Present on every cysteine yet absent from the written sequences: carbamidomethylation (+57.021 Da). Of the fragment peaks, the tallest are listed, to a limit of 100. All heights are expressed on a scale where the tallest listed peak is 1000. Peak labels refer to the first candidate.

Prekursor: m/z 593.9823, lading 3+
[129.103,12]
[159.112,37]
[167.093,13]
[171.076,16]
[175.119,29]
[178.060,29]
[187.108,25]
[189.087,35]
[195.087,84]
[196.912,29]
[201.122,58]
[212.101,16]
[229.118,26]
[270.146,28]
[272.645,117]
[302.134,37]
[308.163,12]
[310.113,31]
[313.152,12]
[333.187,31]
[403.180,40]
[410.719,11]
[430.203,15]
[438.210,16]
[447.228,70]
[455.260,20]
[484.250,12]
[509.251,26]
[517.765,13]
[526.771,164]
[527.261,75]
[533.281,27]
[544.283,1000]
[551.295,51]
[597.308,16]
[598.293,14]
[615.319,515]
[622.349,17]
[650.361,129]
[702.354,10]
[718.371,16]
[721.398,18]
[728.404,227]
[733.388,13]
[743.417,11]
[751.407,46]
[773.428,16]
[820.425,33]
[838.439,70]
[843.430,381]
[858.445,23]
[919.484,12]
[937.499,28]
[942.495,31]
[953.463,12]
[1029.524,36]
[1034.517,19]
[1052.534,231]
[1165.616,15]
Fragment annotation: {"y5": 544.283, "y6": 615.319, "y8": 843.430, "b10": 1052.534, "y7": 728.404, "b10++": 526.771, "b6": 650.361, "y5++": 272.645, "b2": 195.087, "y5-NH3": 527.261, "y4": 447.228, "b8": 838.439, "internal VT": 201.122, "b5": 551.295, "b7": 751.407, "internal TSVD": 403.180, "internal SVD": 302.134, "internal SV-CO": 159.112, "y10": 1029.524, "internal TS": 189.087, "b8-H2O": 820.425, "b3": 310.113, "y3": 333.187, "y9": 942.495, "y1": 175.119, "b9": 937.499, "b5-H2O": 533.281, "internal DI": 229.118, "internal SV": 187.108, "b10-H2O": 1034.517, "internal PN": 212.101, "b4": 438.210, "y6-H2O": 597.308, "internal TS-H2O": 171.076, "b11": 1165.616, "y4-NH3": 430.203, "y6-NH3": 598.293, "b10-H2O++": 517.765, "a2": 167.093, "internal PNT": 313.152, "y6++": 308.163, "b8-H2O++": 410.719}
Call: GHDKLVTSVDIAPNTGR (high, 99%)
Modifications: none | Precursor error: -1.4 ppm | Bond coverage: 14 of 16 | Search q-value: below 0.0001 | From protein: Actin-related protein 2/3 complex subunit (SMACR_04839, A0A8S8ZTJ1) | Protein positions: 52-68 | Protein's organism: Sordaria macrospora

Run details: Taxon: Sordaria macrospora. Sample details: strain: R19027 (wild type); genotype: wild type; genome: PRJNA391581; material: mycelium; time: 7 days; medium: BMM liquid medium; method: trypsin digestion, pH 8. Protein digestion was performed with trypsin.